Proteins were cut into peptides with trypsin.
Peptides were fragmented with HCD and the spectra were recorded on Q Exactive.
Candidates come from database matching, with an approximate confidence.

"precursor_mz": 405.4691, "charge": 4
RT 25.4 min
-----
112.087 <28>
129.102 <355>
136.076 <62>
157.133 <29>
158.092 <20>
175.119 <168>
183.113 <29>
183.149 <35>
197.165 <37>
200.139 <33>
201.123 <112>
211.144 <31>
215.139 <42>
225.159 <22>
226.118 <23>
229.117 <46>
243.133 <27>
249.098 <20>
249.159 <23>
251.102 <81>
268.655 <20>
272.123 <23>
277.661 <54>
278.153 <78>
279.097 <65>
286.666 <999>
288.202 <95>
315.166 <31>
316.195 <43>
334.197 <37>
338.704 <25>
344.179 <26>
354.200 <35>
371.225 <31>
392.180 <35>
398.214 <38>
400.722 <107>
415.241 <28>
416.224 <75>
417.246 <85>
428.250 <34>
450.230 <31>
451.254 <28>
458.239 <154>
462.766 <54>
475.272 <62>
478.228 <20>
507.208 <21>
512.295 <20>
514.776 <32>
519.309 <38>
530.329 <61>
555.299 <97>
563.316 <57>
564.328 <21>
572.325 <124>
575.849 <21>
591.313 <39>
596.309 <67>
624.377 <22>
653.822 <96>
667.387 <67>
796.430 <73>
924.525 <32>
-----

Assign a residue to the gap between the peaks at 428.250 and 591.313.
The peaks are 163.063 apart, matching tyrosine (Y) with residue mass 163.063.

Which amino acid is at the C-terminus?
Arginine (R).

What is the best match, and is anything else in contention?
1. IAKDYLDLDPSGRR (confidence 99%)

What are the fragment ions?
112.087 = imm(R-NH3), 136.076 = imm(Y), 157.133 = a2, 158.092 = y1-NH3, 175.119 = y1, 200.139 = internal AK, 201.123 = internal LD-CO, 229.117 = internal LD, 251.102 = internal DY-CO, 277.661 = y5-H2O²⁺, 278.153 = y5-NH3²⁺, 279.097 = internal DY, 286.666 = y5²⁺, 315.166 = internal AKD, 344.179 = y6²⁺, 392.180 = internal DYL, 398.214 = internal PSGR, 400.722 = y7²⁺, 428.250 = b4, 458.239 = y8²⁺, 475.272 = y4, 478.228 = internal AKDY, 507.208 = internal DYLD, 514.776 = y9²⁺, 555.299 = y5-NH3, 563.316 = a5, 572.325 = y5, 591.313 = b5, 596.309 = y10²⁺, 653.822 = y11²⁺
Probable second peptide in the scan: KLEPLIKEHIELR (4+), giving 288.202 = y2, 417.246 = y3, 530.329 = y4, 667.387 = y5, 796.430 = y6, 924.525 = y7